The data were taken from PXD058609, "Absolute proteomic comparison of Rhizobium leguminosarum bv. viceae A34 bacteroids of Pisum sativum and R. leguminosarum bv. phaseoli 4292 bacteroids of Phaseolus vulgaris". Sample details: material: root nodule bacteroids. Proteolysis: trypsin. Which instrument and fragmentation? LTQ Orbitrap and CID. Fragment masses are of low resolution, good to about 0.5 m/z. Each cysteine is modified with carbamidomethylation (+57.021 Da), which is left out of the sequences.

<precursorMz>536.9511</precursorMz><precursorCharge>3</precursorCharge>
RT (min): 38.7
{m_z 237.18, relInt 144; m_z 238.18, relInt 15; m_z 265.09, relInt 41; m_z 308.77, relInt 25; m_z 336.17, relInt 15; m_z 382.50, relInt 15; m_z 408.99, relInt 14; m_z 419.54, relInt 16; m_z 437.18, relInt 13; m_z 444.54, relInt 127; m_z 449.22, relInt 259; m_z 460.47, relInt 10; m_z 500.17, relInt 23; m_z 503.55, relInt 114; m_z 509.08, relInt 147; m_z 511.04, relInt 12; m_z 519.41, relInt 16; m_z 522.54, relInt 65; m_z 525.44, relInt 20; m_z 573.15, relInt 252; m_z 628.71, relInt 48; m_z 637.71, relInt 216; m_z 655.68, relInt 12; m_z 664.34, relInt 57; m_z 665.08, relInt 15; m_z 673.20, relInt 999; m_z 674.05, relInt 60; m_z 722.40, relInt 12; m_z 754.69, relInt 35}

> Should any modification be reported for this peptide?
Nope.

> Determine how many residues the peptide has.
A total of 14 residues.

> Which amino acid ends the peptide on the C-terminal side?
The residue is arginine (R).

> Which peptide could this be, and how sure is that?
#1 TYAEKEAAERVVSR	confident

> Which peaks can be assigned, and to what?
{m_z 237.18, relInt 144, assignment a2; m_z 238.18, relInt 15, assignment ?; m_z 265.09, relInt 41, assignment b2; m_z 308.77, relInt 25, assignment y5++; m_z 336.17, relInt 15, assignment ?; m_z 382.50, relInt 15, assignment ?; m_z 408.99, relInt 14, assignment ?; m_z 419.54, relInt 16, assignment ?; m_z 437.18, relInt 13, assignment ?; m_z 444.54, relInt 127, assignment y8++; m_z 449.22, relInt 259, assignment y12+++; m_z 460.47, relInt 10, assignment ?; m_z 500.17, relInt 23, assignment ?; m_z 503.55, relInt 114, assignment y13+++; m_z 509.08, relInt 147, assignment y9++; m_z 511.04, relInt 12, assignment ?; m_z 519.41, relInt 16, assignment ?; m_z 522.54, relInt 65, assignment ?; m_z 525.44, relInt 20, assignment ?; m_z 573.15, relInt 252, assignment y10++; m_z 628.71, relInt 48, assignment ?; m_z 637.71, relInt 216, assignment y11++; m_z 655.68, relInt 12, assignment ?; m_z 664.34, relInt 57, assignment ?; m_z 665.08, relInt 15, assignment ?; m_z 673.20, relInt 999, assignment y12++; m_z 674.05, relInt 60, assignment ?; m_z 722.40, relInt 12, assignment ?; m_z 754.69, relInt 35, assignment y13++}

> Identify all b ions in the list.
b2.

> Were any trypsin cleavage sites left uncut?
2 missed, following K5 and R10.

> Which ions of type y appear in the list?
y5, y8, y9, y10, y11, y12 and y13.

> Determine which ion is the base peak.
The annotation at m/z 673.20 is y12++, which stands for the last 12 residues (AEKEAAERVVSR), charge 2+.